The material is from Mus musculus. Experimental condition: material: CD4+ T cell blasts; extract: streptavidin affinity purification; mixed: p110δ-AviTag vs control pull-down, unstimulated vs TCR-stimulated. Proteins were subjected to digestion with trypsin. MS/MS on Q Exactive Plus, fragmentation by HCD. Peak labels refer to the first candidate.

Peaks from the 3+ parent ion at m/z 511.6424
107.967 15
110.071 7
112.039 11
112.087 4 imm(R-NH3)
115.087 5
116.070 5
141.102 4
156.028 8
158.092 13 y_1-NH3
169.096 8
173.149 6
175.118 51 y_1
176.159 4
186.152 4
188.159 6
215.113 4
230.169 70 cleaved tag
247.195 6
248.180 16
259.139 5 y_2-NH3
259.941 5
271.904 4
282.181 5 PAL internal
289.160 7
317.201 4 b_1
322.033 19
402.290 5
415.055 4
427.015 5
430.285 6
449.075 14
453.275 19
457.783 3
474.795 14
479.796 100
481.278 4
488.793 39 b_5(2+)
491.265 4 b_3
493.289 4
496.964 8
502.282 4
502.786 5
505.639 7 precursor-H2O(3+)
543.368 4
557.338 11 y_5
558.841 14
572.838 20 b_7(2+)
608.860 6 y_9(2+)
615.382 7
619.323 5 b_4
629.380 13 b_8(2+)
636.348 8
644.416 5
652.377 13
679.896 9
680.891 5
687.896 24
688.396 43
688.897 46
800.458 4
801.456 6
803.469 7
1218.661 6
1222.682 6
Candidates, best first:
1. (+229.16)-SSSQK(+229.16)PALTR 99%
Mods: a TMT 6/10/11-plex tag on the N-terminus and a TMT 6/10/11-plex tag on K5
Bond coverage: 7 of 9
Protein match: Cotranscriptional regulator ARB2A (Arb2a, Q3TNH5)
Organism: Mus musculus
Measured neutral mass: 1531.905 Da